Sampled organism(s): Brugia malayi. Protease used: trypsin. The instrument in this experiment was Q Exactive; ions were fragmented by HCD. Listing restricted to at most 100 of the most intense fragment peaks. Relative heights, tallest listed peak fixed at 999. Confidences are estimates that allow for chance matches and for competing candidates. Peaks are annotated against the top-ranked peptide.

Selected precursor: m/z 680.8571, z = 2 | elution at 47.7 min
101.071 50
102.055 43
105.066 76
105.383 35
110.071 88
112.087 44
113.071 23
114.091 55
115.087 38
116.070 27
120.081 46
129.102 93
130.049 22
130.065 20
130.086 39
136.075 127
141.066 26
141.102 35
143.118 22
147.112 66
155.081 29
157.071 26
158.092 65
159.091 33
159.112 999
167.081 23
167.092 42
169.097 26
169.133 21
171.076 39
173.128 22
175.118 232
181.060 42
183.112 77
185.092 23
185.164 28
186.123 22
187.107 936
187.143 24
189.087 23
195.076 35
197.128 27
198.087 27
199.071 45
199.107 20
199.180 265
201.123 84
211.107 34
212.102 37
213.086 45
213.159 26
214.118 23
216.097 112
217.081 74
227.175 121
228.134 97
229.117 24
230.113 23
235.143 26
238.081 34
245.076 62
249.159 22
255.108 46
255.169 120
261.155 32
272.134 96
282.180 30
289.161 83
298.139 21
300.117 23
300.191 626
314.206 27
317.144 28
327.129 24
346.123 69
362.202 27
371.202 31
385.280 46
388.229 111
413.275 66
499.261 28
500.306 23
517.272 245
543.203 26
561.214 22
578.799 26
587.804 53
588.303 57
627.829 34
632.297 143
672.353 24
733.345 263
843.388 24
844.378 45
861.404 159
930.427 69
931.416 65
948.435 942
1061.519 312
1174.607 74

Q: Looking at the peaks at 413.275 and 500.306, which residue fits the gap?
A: The two peaks differ by 87.031; this matches serine (S), residue mass 87.032.

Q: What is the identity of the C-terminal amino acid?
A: It is arginine (R).

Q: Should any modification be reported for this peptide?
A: Modifications to report: none.

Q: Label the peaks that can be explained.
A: 101.07 immonium Q, 102.06 immonium E, 112.09 immonium R-NH3, 158.09 y1-NH3, 159.11 a2, 169.10 b2-H2O, 173.13 IS-CO internal, 175.12 y1, 183.11 IS-H2O internal, 185.16 VL-CO internal, 186.12 VN-CO internal, 187.11 b2, 189.09 TD-CO internal, 198.09 SQ-H2O internal, 199.07 TD-H2O internal, 199.18 LI-CO internal, 201.12 IS internal, 211.11 EV-H2O internal, 212.10 QT-H2O internal, 213.16 VL internal, 214.12 VN internal, 216.10 SQ internal, 217.08 TD internal, 227.18 LI internal, 229.12 EV internal, 230.11 QT internal, 245.08 DE internal, 272.13 y2-NH3, 282.18 b3-H2O, 289.16 y2, 300.19 b3, 314.21 LIS internal, 317.14 SQT internal, 346.12 TDE internal, 371.20 y3-NH3, 385.28 a4, 388.23 y3, 413.28 b4, 499.26 y4-H2O, 500.31 b5, 517.27 y4, 578.80 y10-H2O 2+, 587.80 y10 2+, 588.30 y10 2+ iso1, 632.30 y5, 733.35 y6, 843.39 y7-H2O, 844.38 y7-NH3, 861.40 y7, 930.43 y8-H2O, 931.42 y8-NH3, 948.44 y8, 1061.52 y9, 1174.61 y10

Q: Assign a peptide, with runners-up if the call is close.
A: SVLISQTDEVNR - almost certain

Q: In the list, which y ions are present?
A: y1, y2, y3, y4, y5, y6, y7, y8, y9 and y10.

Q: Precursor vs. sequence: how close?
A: That is an error of +0.2 ppm, since the calculated m/z is 680.8570.

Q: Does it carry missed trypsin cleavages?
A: No missed sites.

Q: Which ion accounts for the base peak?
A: Identity of m/z 159.112: a2 - the first 2 residues (SV), charge 1+, minus CO.